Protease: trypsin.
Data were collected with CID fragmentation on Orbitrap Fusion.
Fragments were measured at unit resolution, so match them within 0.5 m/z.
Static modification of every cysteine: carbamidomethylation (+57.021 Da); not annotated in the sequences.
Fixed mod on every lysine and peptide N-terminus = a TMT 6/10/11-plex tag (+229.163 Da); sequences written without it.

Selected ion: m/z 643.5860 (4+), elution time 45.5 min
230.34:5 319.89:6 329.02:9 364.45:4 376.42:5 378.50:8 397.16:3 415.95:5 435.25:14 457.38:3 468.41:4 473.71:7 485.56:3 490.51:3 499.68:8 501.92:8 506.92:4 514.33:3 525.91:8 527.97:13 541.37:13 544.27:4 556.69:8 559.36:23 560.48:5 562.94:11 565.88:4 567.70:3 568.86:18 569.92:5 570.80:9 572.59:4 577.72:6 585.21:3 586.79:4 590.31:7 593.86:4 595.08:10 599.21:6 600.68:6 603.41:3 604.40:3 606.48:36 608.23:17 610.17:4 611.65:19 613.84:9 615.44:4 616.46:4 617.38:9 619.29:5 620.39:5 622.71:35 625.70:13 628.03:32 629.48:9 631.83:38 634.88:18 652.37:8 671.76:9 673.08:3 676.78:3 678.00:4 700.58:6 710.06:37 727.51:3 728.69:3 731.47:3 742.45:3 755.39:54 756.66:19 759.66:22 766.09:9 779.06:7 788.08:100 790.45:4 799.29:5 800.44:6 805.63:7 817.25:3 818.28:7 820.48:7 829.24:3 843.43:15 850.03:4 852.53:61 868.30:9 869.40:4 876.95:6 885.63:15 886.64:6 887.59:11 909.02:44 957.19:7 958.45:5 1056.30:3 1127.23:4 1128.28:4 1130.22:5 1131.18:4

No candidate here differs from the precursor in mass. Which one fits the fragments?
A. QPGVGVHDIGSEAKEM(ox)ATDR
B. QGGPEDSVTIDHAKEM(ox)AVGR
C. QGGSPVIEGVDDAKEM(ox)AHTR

Answer: C
b and y ions matched: 6 for A, 8 for B and 22 for C.

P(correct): 0.99
Fragment annotation: 788.08 y12 2+ | 852.53 y13 2+ | 755.39 b6 | 909.02 y14 2+ | 710.06 y10 2+ | 606.48 y14 3+ | 559.36 b4 | 759.66 y11 2+ | 634.88 b11 2+ | 843.43 y13-H2O 2+ | 541.37 b4-H2O | 527.97 b9 2+ | 595.08 y8 2+ | 671.76 y16 3+ | 525.91 y12 3+ | 560.48 b4 isotope